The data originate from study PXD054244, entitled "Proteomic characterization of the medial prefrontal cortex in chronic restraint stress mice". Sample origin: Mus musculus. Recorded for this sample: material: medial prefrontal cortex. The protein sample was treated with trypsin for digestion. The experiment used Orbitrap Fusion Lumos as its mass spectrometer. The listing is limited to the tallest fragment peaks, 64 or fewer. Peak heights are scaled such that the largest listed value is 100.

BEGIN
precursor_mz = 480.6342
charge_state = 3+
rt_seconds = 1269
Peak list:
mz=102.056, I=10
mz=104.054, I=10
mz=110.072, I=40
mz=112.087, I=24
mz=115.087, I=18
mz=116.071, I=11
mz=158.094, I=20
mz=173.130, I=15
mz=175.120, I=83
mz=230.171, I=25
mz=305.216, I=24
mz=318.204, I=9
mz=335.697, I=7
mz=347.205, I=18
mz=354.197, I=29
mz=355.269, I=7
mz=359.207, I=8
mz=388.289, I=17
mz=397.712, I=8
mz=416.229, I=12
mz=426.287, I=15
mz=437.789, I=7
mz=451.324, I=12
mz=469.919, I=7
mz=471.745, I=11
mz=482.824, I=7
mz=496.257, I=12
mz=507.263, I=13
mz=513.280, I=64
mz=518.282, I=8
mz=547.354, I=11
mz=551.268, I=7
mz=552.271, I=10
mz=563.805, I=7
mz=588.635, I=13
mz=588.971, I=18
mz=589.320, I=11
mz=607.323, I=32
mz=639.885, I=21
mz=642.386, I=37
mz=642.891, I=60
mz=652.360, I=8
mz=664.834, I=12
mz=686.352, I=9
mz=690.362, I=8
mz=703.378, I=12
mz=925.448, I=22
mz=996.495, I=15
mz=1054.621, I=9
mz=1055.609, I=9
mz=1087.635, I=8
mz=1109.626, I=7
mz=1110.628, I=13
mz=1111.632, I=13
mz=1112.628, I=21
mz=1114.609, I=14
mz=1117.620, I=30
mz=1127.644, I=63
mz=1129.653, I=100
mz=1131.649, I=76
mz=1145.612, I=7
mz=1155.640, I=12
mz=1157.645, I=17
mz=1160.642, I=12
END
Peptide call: [TMTpro]-K[TMTpro]NIETAR
How sure: fairly high
PTMs: a TMTpro tag on the N-terminus and a TMTpro tag on K1 | Molecular formula: C50[13C]14H112N14[15N]4O18 | Mass error: +3.8 ppm | Intensity explained: 18% | Bond coverage: 5 of 6 | From protein: Arf-GAP with Rho-GAP domain, ANK repeat and PH domain-containing protein 2 (Arap2, Q8BZ05) | Position in protein: 1572-1578 | Species: Mus musculus
Assignments: 175.120: y1, 347.205: y3, 703.378: y6, 426.287: b2 2+, 482.824: b3 2+, 547.354: b4 2+, 158.094: y1-NH3, 686.352: y6-NH3, 102.056: imm E, 112.087: imm R-NH3, 305.216: whole tag